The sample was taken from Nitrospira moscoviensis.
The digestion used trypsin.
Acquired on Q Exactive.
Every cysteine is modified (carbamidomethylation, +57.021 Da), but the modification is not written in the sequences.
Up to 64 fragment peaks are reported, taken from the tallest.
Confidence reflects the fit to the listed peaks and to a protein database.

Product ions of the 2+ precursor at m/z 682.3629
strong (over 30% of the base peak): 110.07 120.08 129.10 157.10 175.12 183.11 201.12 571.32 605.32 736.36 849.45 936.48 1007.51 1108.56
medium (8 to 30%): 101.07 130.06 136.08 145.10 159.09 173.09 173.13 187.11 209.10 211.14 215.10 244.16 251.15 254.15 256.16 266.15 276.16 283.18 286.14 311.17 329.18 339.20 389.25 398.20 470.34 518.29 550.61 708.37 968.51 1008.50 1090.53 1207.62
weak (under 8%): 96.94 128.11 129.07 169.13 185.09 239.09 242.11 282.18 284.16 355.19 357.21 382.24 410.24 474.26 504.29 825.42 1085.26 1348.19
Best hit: GVVTASLMSEITR
Confidence in the match: 0.99
Intensity explained: 57% | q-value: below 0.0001 | Protein match: D-beta-D-heptose 7-phosphate kinase, domain I of bifunctional protein HldE (rfaEa, A0A0K2GFG7) | Protein's organism: Nitrospira moscoviensis
Peak labels: 175.12 (y1); 276.16 (y2); 389.25 (y3); 518.29 (y4); 605.32 (y5); 736.36 (y6); 849.45 (y7); 936.48 (y8); 1007.51 (y9); 1108.56 (y10); 1207.62 (y11); 157.10 (b2); 256.16 (b3); 357.21 (b4); 339.20 (b4-H2O); 410.24 (b5-H2O); 129.10 (a2); 145.10 (internal-TA-CO); 173.09 (internal-TA); 173.13 (internal-VT-CO); 183.11 (internal-VT-H2O); 201.12 (internal-VT)